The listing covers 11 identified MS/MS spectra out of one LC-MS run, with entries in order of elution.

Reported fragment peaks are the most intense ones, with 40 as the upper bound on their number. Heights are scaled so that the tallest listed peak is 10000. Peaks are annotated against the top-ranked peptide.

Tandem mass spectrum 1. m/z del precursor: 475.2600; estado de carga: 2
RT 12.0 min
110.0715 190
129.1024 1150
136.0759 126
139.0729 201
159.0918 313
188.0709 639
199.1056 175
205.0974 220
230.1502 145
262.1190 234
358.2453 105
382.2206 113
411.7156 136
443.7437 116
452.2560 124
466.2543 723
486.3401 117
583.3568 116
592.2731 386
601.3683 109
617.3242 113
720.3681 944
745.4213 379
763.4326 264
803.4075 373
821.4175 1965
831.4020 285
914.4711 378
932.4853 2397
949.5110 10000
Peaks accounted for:
y1+ 205.10
y2+ 262.12
y5+ 592.27
y6+ 720.37
y7+ 821.42
b2+ 230.15
b3+ 358.25
b4+ 486.34
b5+ 601.37
b7+ 745.42
y7-H2O+ 803.41
b5-H2O+ 583.36
prec-H2O++ 466.25
prec+ 949.51
imm. W 159.09
Best hit: KTKKDSGW (99%)
Modified residues: none
Organism: Homo sapiens

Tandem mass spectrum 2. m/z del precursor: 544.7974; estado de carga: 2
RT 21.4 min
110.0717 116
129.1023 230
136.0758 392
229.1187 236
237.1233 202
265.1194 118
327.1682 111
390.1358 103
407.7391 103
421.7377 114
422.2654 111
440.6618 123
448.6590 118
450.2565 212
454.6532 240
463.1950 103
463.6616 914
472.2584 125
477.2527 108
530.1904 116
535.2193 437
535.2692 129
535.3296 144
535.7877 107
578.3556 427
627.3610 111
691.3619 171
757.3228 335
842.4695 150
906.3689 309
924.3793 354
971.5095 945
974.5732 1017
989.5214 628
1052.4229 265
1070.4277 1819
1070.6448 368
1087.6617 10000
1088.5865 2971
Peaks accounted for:
b4+ 450.26
b5+ 578.36
b7+ 842.47
b7++ 421.74
b8+ 971.51
y2-H2O+ 229.12
b8-H2O++ 477.25
a4+ 422.27
prec-H2O++ 535.79
prec+ 1088.59
imm. H 110.07
imm. Y 136.08
Best hit: GRHVKTYEV (90%)
Modified residues: none
Organism: Homo sapiens

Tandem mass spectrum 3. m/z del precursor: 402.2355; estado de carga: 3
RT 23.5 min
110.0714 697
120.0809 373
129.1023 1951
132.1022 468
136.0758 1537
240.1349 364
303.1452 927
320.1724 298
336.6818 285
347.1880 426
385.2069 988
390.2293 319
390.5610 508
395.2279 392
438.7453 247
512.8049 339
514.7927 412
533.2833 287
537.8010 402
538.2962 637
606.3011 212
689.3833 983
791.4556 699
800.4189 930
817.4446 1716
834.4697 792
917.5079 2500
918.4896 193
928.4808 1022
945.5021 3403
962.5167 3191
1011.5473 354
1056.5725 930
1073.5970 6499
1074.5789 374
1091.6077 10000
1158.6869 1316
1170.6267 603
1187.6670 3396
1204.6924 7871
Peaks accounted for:
y1+ 132.10
b2+ 320.17
b4+ 533.28
b5+ 689.38
b6+ 817.44
b7+ 945.50
b8+ 1073.60
y8-NH3++ 512.80
b2-NH3+ 303.15
b5-NH3++ 336.68
b6-NH3+ 800.42
b7-NH3+ 928.48
b8-NH3+ 1056.57
a7+ 917.51
prec+ 1204.69
imm. Y 136.08
Best hit: YRVNRQQKL (99%)
Modified residues: none
Organism: Homo sapiens

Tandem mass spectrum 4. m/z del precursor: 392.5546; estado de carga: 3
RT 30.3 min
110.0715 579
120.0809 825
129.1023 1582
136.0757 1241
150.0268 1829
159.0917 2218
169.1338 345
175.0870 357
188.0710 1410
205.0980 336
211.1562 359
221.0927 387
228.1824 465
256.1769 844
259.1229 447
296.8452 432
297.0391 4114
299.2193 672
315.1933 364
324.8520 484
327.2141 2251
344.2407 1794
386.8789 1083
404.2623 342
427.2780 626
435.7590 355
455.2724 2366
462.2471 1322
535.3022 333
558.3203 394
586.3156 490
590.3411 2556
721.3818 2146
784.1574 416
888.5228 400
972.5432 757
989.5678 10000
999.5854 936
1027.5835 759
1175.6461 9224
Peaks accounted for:
y1+ 205.10
y3+ 462.25
y4+ 590.34
y5+ 721.38
b2+ 256.18
b3+ 327.21
b4+ 455.27
b5+ 586.32
b7++ 435.76
b2-NH3++ 120.08
a2+ 228.18
a3+ 299.22
a4+ 427.28
a5+ 558.32
prec-NH3+++ 386.88
prec+ 1175.65
imm. W 159.09
Best hit: RVAQMKRTW (99%)
Modified residues: none
Organism: Homo sapiens

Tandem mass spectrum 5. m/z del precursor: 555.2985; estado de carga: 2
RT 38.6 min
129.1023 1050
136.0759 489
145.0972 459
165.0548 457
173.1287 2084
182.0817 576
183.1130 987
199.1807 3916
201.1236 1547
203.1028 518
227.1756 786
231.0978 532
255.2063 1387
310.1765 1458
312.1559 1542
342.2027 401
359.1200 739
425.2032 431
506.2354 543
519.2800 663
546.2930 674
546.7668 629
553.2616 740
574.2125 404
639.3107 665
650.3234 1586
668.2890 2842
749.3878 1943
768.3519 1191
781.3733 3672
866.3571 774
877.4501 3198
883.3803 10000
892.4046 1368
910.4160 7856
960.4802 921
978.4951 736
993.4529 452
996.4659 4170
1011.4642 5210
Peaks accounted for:
b4+ 519.28
b5+ 650.32
b6+ 749.39
b7+ 877.45
b8+ 978.50
b8-H2O+ 960.48
prec-H2O++ 546.29
Best hit: QRPHMVQTL (90%)
Modified residues: none
Probably mixed in: VTEIDQDKY, 2+, precursor 555.77. Ions: y1+ 182.08, b2+ 201.12, y2+ 310.18, y3+ 425.20, y4+ 553.26, y5+ 668.29, y6+ 781.37, y7+ 910.42, y8+ 1011.46

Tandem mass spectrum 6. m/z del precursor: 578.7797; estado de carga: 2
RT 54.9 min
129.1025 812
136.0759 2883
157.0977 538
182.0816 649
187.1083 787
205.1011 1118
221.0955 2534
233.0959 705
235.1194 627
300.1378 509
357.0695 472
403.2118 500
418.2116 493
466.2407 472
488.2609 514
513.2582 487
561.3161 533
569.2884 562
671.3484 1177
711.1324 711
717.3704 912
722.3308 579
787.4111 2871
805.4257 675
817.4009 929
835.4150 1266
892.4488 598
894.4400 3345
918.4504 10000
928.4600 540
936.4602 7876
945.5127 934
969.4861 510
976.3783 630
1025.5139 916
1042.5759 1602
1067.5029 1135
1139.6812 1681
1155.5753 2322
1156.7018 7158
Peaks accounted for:
y2+ 221.10
y9+ 928.46
y10+ 1025.51
y10++ 513.26
b3+ 300.14
b7+ 722.33
b8+ 835.42
b8++ 418.21
b9+ 936.46
b10+ 1067.50
b8-H2O+ 817.40
b9-H2O+ 918.45
int. TM-CO 205.10
int. TM 233.10
int. PH 235.12
int. PAPH 403.21
Best hit: MPAPHTSITMA (99%)
Modified residues: none
Organism: Homo sapiens

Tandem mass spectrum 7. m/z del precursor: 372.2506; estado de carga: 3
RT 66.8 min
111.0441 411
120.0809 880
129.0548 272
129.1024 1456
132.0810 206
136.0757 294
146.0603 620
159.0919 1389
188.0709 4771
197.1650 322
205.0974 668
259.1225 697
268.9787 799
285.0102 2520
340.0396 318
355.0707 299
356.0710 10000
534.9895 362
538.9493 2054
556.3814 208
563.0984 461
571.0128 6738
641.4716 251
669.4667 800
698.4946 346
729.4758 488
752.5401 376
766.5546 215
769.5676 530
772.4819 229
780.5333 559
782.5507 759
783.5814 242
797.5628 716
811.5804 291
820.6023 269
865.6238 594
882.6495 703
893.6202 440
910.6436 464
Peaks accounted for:
y1+ 205.10
b6+ 698.49
b7+ 797.56
b8+ 910.64
b7-NH3+ 780.53
b8-NH3+ 893.62
a7+ 769.57
a8+ 882.65
imm. W 159.09
Best hit: KLKSKLVLW (90%)
Modified residues: none
Organism: Homo sapiens

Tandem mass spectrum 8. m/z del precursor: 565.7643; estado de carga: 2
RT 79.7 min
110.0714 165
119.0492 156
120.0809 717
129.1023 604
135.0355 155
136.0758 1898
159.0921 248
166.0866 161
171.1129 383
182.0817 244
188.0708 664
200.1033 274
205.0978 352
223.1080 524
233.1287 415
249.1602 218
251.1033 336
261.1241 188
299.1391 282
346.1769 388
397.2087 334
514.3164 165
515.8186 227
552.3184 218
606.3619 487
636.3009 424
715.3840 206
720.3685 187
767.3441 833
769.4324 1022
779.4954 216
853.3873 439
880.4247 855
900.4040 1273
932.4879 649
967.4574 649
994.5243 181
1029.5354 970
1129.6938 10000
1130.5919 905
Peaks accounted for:
y1+ 205.10
y5+ 636.30
y6+ 767.34
y7+ 880.42
y8+ 967.46
b2+ 251.10
b3-H2O+ 346.18
a2+ 223.11
imm. Y 136.08
imm. W 159.09
Best hit: YSLMSSEKW (99%)
Modified residues: none
Organism: Homo sapiens

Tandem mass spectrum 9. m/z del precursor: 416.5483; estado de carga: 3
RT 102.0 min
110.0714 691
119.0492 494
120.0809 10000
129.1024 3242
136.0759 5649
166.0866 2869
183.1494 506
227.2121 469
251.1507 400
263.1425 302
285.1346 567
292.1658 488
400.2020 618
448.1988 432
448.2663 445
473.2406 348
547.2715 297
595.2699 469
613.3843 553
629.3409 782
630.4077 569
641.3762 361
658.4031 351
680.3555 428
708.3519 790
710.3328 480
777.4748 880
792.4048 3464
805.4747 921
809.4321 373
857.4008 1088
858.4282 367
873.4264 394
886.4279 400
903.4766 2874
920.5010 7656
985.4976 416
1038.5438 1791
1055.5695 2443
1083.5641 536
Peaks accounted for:
y3+ 400.20
y4+ 547.27
y5+ 710.33
y6+ 857.40
b2+ 263.14
b7+ 985.50
int. YFH 448.20
int. FYFH 595.27
imm. H 110.07
imm. F 120.08
imm. Y 136.08
Best hit: VYKFYFHLM (99%)
Modified residues: none
Organism: Homo sapiens

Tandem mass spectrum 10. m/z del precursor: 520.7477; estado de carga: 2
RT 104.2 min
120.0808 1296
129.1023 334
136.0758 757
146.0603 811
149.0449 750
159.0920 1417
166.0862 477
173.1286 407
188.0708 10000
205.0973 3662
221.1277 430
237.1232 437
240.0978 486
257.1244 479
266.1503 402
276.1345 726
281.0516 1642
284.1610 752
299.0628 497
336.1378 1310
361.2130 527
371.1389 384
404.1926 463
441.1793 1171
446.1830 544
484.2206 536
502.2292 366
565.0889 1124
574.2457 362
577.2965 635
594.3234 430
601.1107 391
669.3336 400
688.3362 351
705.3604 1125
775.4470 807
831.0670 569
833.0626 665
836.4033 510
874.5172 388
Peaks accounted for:
y1+ 205.10
y2+ 336.14
b5+ 577.30
b6+ 705.36
b7+ 836.40
y3-H2O+ 446.18
y4-H2O+ 574.25
b3-H2O+ 284.16
b6-NH3+ 688.34
a2+ 173.13
int. FQQ 404.19
imm. F 120.08
imm. W 159.09
Best hit: LSTFQQMW (90%)
Modified residues: none

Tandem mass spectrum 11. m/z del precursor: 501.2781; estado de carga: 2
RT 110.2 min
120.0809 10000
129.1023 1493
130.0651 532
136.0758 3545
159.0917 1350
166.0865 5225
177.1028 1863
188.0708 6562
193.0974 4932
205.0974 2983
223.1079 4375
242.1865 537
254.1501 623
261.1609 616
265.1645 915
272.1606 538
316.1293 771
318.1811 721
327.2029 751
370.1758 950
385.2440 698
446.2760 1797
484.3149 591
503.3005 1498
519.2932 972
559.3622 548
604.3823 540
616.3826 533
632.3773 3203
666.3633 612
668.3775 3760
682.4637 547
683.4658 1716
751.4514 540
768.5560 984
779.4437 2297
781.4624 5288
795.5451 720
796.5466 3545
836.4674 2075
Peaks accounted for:
y1+ 166.09
y2+ 223.11
y3+ 370.18
y6+ 668.38
y7+ 781.46
b5+ 519.29
b6+ 632.38
b7+ 779.44
b8+ 836.47
y2-H2O+ 205.10
a2+ 193.10
a6+ 604.38
a7+ 751.45
int. IK 242.19
int. IF 261.16
int. GIF 318.18
int. KGIF 446.28
imm. F 120.08
imm. Y 136.08
Best hit: GYIKGIFGF (98%)
Modified residues: none
Organism: Homo sapiens

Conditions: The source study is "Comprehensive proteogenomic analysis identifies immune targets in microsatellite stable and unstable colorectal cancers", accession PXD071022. organism=Homo sapiens. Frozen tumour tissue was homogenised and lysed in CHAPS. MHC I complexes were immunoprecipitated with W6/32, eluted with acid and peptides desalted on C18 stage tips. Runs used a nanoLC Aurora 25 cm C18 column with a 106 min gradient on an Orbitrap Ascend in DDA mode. Recorded for this sample: material: primary tumor tissue (colon); clinical group: colorectal adenocarcinoma; extract: HLA class I peptides (W6/32 immunoprecipitation). The workflow contained no protease digestion step. MS instrument: Orbitrap Ascend.